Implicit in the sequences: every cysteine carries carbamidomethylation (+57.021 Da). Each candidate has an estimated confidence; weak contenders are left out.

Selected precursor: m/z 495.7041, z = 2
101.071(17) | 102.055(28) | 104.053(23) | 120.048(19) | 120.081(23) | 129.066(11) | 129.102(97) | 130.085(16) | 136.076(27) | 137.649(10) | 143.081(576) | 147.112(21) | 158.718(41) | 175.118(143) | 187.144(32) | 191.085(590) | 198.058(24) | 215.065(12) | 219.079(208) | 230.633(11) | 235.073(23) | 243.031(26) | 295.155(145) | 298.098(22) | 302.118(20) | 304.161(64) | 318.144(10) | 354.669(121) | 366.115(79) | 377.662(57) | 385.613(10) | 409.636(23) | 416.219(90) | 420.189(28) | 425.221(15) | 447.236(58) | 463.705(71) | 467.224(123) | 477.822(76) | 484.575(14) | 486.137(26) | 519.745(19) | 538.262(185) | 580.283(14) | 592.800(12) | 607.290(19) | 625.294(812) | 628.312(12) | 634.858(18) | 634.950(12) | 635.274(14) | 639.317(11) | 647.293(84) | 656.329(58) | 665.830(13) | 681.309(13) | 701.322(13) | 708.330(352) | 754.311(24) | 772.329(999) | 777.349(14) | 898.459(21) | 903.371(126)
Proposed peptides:
1) SMM[+15.9949]SAYER, very high, 99%
Monoisotopic mass: 989.3947 Da
Mass error: -1.0 ppm
Share of listed intensity explained: 67%
Bond coverage: 7 of 7
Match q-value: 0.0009
Taxon: Homo sapiens
Explained peaks: 175.12: y1, 304.16: y2, 467.22: y3, 538.26: y4, 625.29: y5, 772.33: y6, 903.37: y7, 219.08: b2, 366.12: b3, 708.33: y6-CH4SO, 754.31: y6-H2O, 377.66: y6-H2O++, 302.12: b3-CH4SO, 191.09: a2, 463.71: p-CH4SO++, 235.07: internal-M[+15.9949]S, 102.06: E immonium, 104.05: M immonium, 136.08: Y immonium

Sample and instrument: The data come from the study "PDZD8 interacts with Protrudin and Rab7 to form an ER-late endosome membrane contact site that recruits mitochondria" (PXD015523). The sample analysed here came from Homo sapiens. The sample: strain: HCT116; material: cells; treatment: DSP crosslinking; extract: immunoprecipitation, on-bead tryptic digest. Protein digestion was performed with trypsin. Source instrument: Q Exactive Plus. Note that fragments of known charge are reported as if singly charged.